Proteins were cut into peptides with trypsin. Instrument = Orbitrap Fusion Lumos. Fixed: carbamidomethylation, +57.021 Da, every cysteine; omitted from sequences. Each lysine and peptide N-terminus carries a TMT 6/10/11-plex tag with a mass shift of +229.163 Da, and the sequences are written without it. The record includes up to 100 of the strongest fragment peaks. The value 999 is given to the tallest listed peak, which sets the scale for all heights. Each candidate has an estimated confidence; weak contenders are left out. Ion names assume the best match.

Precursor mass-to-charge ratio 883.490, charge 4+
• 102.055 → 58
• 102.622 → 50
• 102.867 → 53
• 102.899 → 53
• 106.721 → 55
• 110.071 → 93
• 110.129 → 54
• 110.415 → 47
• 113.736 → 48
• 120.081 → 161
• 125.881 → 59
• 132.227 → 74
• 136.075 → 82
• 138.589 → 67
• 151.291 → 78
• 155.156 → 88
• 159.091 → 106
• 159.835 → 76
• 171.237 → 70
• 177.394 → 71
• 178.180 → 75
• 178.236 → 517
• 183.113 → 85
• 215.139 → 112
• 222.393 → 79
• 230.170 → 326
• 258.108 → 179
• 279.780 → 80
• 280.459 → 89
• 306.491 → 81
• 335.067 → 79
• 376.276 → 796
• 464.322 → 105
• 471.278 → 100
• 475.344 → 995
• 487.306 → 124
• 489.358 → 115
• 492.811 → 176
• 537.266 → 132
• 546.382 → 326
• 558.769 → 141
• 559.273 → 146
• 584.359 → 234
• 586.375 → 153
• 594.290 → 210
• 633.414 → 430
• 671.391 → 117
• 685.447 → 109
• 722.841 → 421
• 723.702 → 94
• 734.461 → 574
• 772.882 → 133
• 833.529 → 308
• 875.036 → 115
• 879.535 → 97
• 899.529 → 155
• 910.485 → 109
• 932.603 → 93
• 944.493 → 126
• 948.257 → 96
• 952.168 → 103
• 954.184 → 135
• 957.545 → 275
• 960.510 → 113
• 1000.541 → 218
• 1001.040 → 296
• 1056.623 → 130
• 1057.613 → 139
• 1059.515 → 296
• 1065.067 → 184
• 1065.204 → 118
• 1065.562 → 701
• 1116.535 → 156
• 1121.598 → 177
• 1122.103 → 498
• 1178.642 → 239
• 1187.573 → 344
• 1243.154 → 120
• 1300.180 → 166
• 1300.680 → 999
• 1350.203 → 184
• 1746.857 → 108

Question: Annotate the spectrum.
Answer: y1 376.276 | y2 475.344 | y3 546.382 | y4 633.414 | y5 734.461 | y6 833.529 | y7 932.603 | y23^3 954.184 | b3 471.278 | b4 584.359 | b5 671.391 | b8 944.493 | b9 1059.515 | b10 1116.535 | b11 1187.573 | b16^2 1000.541 | b17^2 1065.067 | b18^2 1121.598 | b21^2 1300.180 | internal VKE 586.375 | internal EVVK 685.447 | imm E 102.055 | cleaved tag 230.170 | b16^2 iso1 1001.040

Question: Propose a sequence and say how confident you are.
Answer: GPSLSGTDDGAQEVVKEILEDVVTSAVK (almost certain, 99%)